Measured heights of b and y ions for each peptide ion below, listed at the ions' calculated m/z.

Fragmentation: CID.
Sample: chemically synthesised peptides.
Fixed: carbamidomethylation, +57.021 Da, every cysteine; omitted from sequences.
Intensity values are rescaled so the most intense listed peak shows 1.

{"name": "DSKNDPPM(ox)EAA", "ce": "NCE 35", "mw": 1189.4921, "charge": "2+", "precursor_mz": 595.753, "mz": [1101.452,1030.415,988.440,901.372,860.345,754.337,746.303,657.284,631.276,560.231,551.229,538.240,534.223,515.711,494.724,451.190,445.204,437.170,377.672,331.161,329.146,290.135,203.066], "intensity": [0.01,0.04,0.02,0.06,0.02,0.01,0.03,0.06,1.00,0.98,0.79,0.02,0.18,0.09,0.05,0.01,0.05,0.01,0.01,0.01,0.01,0.01,0.01], "annotation": ["b10","b9","y9","b8","y8","b7","y7","b6","y6","b5","b10²⁺","y10²⁺","y5","b9²⁺","y9²⁺","b8²⁺","b4","y4","b7²⁺","b3","b6²⁺","y3","b2"]}

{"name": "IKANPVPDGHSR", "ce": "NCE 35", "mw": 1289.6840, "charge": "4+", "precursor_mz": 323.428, "mz": [668.311,623.388,589.307,571.258,558.793,525.260,524.319,515.277,489.741,456.231,446.748,432.720,427.266,418.237,399.210,393.207,384.193,360.724,350.509,343.854,334.659,312.197,288.816,286.133,262.663,262.151,256.465,242.186,228.619,223.442,214.137,200.109,175.119,157.115,152.749], "intensity": [0.01,0.01,0.01,0.01,0.01,0.01,0.03,0.01,0.01,0.02,0.01,0.01,0.01,0.01,0.02,0.02,0.01,0.03,0.01,0.01,1.00,0.21,0.02,0.01,0.05,0.01,0.01,0.01,0.06,0.01,0.01,0.01,0.01,0.01,0.01], "annotation": ["y6","b6","y11²⁺","y5","b11²⁺","y10²⁺","b5","b10²⁺","y9²⁺","y4","b9²⁺","y8²⁺","b4","b8²⁺","y3","y11³⁺","y7²⁺","b7²⁺","y10³⁺","b10³⁺","y6²⁺","b6²⁺","y8³⁺","y5²⁺","b5²⁺","y2","y7³⁺","b2","y4²⁺","y6³⁺","b4²⁺","y3²⁺","y1","b3²⁺","y4³⁺"]}

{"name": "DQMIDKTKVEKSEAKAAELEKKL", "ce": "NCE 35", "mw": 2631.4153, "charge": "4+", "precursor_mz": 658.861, "mz": [1603.800,1444.837,1403.720,1316.742,1316.688,1229.710,1188.593,1129.652,1123.073,1100.667,1059.550,1058.551,1029.630,1015.596,1002.009,960.482,951.549,937.488,901.535,901.025,866.451,839.803,836.978,834.448,832.387,830.498,802.403,797.117,791.749,787.443,766.885,759.461,753.437,749.051,731.339,722.922,715.742,706.037,702.364,677.400,668.342,630.419,615.359,603.244,601.649,594.800,577.970,558.321,550.837,535.271,530.279,525.298,517.334,515.319,488.217,482.284,480.745,451.271,388.292,380.234,375.133,366.173,343.882,301.183,277.504,260.197,259.171,253.825,244.093,210.811], "intensity": [0.01,0.01,0.01,0.01,0.01,0.01,0.03,0.01,0.17,0.01,0.05,0.09,0.02,0.01,0.10,0.06,0.07,0.06,0.17,0.03,0.19,0.02,0.25,0.26,0.06,0.18,0.09,1.00,0.41,0.16,0.14,0.18,0.53,0.39,0.03,0.15,0.38,0.09,0.05,0.26,0.06,0.91,0.40,0.13,0.22,0.07,0.19,0.15,0.17,0.03,0.08,0.02,0.06,0.03,0.08,0.06,0.02,0.09,0.14,0.02,0.11,0.01,0.02,0.01,0.01,0.11,0.01,0.01,0.21,0.01], "annotation": ["b14","y13","b12","y12","b11","y11","b10","y20²⁺","b20²⁺","y10","b9","b19²⁺","y9","y18²⁺","b18²⁺","b8","y17²⁺","b17²⁺","y8","y16²⁺","b15²⁺","y22³⁺","y15²⁺","b22³⁺","b7","y7","b14²⁺","y21³⁺","b21³⁺","y14²⁺","b13²⁺","y6","y20³⁺","b20³⁺","b6","y13²⁺","y19³⁺","b19³⁺","b12²⁺","y18³⁺","b18³⁺","y5","y11²⁺","b5","b16³⁺","b10²⁺","b15³⁺","y15³⁺","y10²⁺","b14³⁺","b9²⁺","y14³⁺","y4","y9²⁺","b4","y13³⁺","b8²⁺","y8²⁺","y3","y6²⁺","b3","b6²⁺","y9³⁺","y8³⁺","y7³⁺","y2","y4²⁺","y6³⁺","b2","y5³⁺"]}

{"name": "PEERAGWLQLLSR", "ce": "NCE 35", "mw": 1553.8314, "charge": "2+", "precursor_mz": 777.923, "mz": [1380.727,1293.695,1199.701,1180.611,1067.527,1043.600,972.562,939.468,915.541,826.384,729.462,729.397,690.867,664.875,647.351,640.305,616.378,600.354,590.809,583.283,534.267,522.303,512.246,488.319,470.238,458.274,413.696,375.235,365.235,356.145,262.151,227.103], "intensity": [0.02,0.02,0.01,0.02,0.04,0.10,0.07,0.03,0.02,0.03,0.07,0.07,0.01,1.00,0.01,0.01,0.03,0.21,0.02,0.01,0.04,0.01,0.03,0.02,0.01,0.01,0.01,0.01,0.01,0.01,0.01,0.01], "annotation": ["b12","b11","y10","b10","b9","y9","y8","b8","y7","b7","y6","y12²⁺","b12²⁺","y11²⁺","b11²⁺","b6","y5","y10²⁺","b10²⁺","b5","b9²⁺","y9²⁺","b4","y4","b8²⁺","y7²⁺","b7²⁺","y3","y6²⁺","b3","y2","b2"]}

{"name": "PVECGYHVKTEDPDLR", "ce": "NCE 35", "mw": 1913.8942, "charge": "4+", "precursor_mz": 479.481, "mz": [1072.563,973.495,942.414,859.894,845.400,843.345,814.357,795.372,744.352,715.357,708.317,706.286,686.846,650.803,615.310,606.621,605.315,580.935,573.598,543.240,543.223,536.785,535.758,530.584,504.898,500.283,487.251,486.202,472.547,471.711,458.233,434.205,423.204,422.176,403.879,403.230,391.190,372.680,358.193,357.508,326.171,308.158,288.203,250.645,202.119,197.128,175.119], "intensity": [0.01,0.01,0.03,0.02,0.03,0.01,0.01,0.12,0.05,0.20,0.20,0.03,0.03,0.12,0.09,0.39,0.17,0.24,0.44,0.76,0.76,0.13,0.06,0.18,0.02,0.83,0.03,0.02,1.00,0.12,0.13,0.08,0.04,0.20,0.14,0.11,0.02,0.03,0.04,0.04,0.05,0.02,0.48,0.19,0.01,0.07,0.04], "annotation": ["y9","y8","b8","y14²⁺","y7","b7","b14²⁺","y13²⁺","y6","y12²⁺","b12²⁺","b6","y11²⁺","b11²⁺","y5","y15³⁺","y10²⁺","b15³⁺","y14³⁺","b14³⁺","b5","y9²⁺","b9²⁺","y13³⁺","b13³⁺","y4","y8²⁺","b4","b12³⁺","b8²⁺","y11³⁺","b11³⁺","y7²⁺","b7²⁺","y10³⁺","y3","b10³⁺","y6²⁺","y9³⁺","b9³⁺","b3","y5²⁺","y2","y4²⁺","y3²⁺","b2","y1"]}

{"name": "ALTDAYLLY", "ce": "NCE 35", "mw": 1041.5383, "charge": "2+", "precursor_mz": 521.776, "mz": [971.508,861.472,858.424,757.377,748.388,642.350,635.304,571.313,472.240,408.249,401.203,295.165,286.176,185.128,182.081], "intensity": [0.01,1.00,0.03,0.01,0.21,0.04,0.68,0.27,0.28,0.60,0.02,0.23,0.03,0.02,0.55], "annotation": ["y8","b8","y7","y6","b7","y5","b6","y4","b5","y3","b4","y2","b3","b2","y1"]}

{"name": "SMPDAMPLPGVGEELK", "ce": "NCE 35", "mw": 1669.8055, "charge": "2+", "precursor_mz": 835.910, "mz": [1524.707,1452.740,1411.623,1355.688,1282.581,1240.661,1169.623,1153.538,1096.517,1038.583,997.448,941.530,940.427,843.374,828.446,792.394,731.393,730.290,726.874,678.347,674.372,633.237,620.834,585.315,575.304,519.795,518.282,502.197,471.269,431.159,389.239,316.133,260.197], "intensity": [0.01,0.02,0.01,0.01,0.01,0.02,0.09,0.01,0.02,0.72,0.01,0.01,0.01,0.01,0.11,0.01,0.01,0.01,1.00,0.01,0.01,0.12,0.01,0.01,0.03,0.01,0.01,0.02,0.01,0.01,0.01,0.01,0.01], "annotation": ["b15","y14","b14","y13","b13","y12","y11","b12","b11","y10","b10","y9","b9","b8","y8","y15²⁺","y7","b7","y14²⁺","y13²⁺","y6","b6","y12²⁺","y11²⁺","y5","y10²⁺","y4","b5","y9²⁺","b4","y3","b3","y2"]}